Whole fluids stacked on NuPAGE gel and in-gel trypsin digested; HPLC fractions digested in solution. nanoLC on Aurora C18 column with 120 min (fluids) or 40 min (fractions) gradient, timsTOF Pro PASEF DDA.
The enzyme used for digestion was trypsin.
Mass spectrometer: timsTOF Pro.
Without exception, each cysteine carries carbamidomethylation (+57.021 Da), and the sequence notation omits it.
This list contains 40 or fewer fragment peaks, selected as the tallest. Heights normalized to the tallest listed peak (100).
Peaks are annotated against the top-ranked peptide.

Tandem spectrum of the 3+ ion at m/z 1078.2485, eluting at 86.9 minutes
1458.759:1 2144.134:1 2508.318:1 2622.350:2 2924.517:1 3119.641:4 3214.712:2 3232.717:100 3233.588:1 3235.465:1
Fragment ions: 1458.759 y12, 2508.318 y21, 2622.350 y22, 3119.641 y27, 3232.717 p
Assignment: IPVTTVNGFLFIQTDKPIYTPEQEVQVR (doubtful); or IPVTTVNGFLFIQTDKPLYTPEQEVQVR (doubtful)
Mass alone cannot separate the I and L versions.
Measured neutral mass: 3231.724 Da